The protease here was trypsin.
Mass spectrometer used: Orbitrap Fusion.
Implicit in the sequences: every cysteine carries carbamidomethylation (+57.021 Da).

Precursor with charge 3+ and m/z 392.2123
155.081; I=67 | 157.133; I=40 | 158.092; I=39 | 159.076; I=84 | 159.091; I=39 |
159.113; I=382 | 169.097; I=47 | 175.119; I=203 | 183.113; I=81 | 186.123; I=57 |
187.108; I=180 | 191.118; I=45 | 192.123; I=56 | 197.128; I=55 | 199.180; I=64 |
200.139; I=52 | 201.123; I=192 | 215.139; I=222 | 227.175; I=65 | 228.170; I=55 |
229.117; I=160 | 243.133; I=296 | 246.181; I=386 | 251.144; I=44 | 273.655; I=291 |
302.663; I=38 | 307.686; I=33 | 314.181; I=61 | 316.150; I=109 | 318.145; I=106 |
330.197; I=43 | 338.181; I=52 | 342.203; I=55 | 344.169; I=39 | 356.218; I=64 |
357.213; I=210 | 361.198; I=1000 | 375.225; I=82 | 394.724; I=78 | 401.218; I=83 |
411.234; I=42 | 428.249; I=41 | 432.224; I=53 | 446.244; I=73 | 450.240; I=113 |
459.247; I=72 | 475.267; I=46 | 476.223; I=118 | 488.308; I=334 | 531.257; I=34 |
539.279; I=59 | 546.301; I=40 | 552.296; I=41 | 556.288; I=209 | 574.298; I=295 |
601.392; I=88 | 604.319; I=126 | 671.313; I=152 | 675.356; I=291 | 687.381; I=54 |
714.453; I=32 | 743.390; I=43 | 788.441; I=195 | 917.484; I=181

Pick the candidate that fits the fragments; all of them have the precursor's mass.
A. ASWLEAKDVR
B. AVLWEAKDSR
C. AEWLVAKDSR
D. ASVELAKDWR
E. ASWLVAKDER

D
Matched fragment ions of the b and y series: 3 for A, 2 for B, 2 for C, 13 for D and 3 for E.

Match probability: 0.99
Ion assignments:
y1 175.12
y2 361.20
y3 476.22
y4 604.32
y4++ 302.66
y5 675.36
y5++ 338.18
y6 788.44
y6++ 394.72
y7 917.48
y7++ 459.25
y9++ 552.30
b2 159.08
y1-NH3 158.09
y2-NH3 344.17
y7-H2O++ 450.24
internal SVE 316.15
internal VEL 342.20
internal LAKD 428.25
W immonium 159.09
Probably co-isolated: AGKGPYILEVK/3 at m/z 392.23, with y2 246.18, b4 314.18, y3 375.23, b5 411.23, y4 488.31, b6 574.30, y5 601.39, b7 687.38